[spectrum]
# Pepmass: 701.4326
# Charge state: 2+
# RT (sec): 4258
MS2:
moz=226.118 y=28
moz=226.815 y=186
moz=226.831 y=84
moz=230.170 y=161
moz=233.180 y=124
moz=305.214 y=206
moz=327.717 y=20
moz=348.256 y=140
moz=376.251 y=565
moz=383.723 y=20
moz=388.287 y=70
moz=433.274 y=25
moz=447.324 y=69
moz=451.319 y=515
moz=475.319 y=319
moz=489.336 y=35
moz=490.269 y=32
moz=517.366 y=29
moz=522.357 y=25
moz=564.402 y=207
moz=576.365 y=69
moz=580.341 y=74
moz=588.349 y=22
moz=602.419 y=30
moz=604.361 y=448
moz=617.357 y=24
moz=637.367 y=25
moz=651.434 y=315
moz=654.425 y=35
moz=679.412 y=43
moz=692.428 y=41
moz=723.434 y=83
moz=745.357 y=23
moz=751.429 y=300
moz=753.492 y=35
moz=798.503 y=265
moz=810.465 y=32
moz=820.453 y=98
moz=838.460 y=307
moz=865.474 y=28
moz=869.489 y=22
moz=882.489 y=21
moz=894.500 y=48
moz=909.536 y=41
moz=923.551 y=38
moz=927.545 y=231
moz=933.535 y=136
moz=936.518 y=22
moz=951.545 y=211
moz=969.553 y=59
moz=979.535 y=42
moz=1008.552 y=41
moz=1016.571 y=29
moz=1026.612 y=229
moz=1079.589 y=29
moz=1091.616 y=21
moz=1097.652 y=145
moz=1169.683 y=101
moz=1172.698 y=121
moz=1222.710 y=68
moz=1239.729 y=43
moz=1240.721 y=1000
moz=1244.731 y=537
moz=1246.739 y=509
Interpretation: (+304.21)-AVEFSLK(+304.21)
Confidence: 0.99
Modifications: a TMTpro tag on the N-terminus and a TMTpro tag on K7; Formula: C53[13C]14H110N10[15N]4O17; Error: -1.3 ppm; Explained intensity: 55%; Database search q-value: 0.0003; From protein: DUF1585 domain-containing protein (Bd2532, Q6MK78); Position in protein: 217-223; Species: Bdellovibrio bacteriovorus; Precursor neutral mass: 1400.851 Da; Residues whose order the peaks leave open: none
Peak annotations: y1 (451.319) | y2 (564.402) | y3 (651.434) | y4 (798.503) | y5 (927.545) | y6 (1026.612) | b1 (376.251) | b2 (475.319) | b3 (604.361) | b4 (751.429) | b5 (838.460) | b6 (951.545) | y5-H2O (909.536) | b5-H2O (820.453) | b6-H2O (933.535) | a1 (348.256) | a2 (447.324) | a3 (576.365) | a4 (723.434) | a5 (810.465) | a6 (923.551) | parent-H2O²⁺ (692.428) | tag ion (305.214)

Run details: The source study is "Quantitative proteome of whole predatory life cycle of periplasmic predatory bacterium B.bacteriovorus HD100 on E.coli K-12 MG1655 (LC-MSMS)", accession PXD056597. The sample comes from Bdellovibrio bacteriovorus HD100. Experimental condition: strain: HD100 and K-12 MG1655; material: cell pellet; genotype: wild type; medium: Ca/HEPES buffer. The sample was digested using trypsin. The peptides were measured on Orbitrap Fusion Lumos.